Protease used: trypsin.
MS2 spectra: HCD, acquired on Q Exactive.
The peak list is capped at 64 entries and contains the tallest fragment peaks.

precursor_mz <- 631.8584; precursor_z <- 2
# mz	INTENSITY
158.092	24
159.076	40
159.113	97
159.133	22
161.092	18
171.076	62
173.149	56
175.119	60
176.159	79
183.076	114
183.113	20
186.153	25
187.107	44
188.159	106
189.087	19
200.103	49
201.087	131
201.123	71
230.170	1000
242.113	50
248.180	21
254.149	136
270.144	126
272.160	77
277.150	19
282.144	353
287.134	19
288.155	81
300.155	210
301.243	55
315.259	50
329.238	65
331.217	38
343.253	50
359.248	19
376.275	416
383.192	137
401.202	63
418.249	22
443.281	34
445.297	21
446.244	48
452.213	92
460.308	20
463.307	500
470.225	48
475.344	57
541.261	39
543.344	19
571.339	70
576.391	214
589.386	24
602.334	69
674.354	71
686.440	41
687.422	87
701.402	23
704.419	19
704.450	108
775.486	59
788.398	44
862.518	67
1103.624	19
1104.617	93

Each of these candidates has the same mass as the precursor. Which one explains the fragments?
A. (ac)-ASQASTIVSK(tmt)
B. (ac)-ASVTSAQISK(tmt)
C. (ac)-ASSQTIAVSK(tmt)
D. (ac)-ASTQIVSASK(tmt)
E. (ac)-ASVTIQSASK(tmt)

Candidate B. A count of matched b and y ions gives 3 for A, 9 for B, 3 for C, 3 for D and 6 for E.

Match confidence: 90%
Peak assignments: 376.275 is y_1+, 463.307 is y_2+, 576.391 is y_3+, 704.450 is y_4+, 775.486 is y_5+, 862.518 is y_6+, 201.087 is b_2+, 300.155 is b_3+, 401.202 is b_4+, 359.248 is y_1-NH3+, 445.297 is y_2-H2O+, 686.440 is y_4-H2O+, 687.422 is y_4-NH3+, 183.076 is b_2-H2O+, 282.144 is b_3-H2O+, 383.192 is b_4-H2O+, 470.225 is b_5-H2O+, 541.261 is b_6-H2O+, 272.160 is a_3+, 159.076 is int. SA, 159.113 is int. SV-CO, 161.092 is int. TS-CO, 171.076 is int. TS-H2O, 183.113 is int. VT-H2O, 187.107 is int. SV, 189.087 is int. TS, 200.103 is int. AQ, 201.123 is int. VT, 270.144 is int. SVT-H2O, 287.134 is int. SAQ, 288.155 is int. SVT, 230.170 is intact tag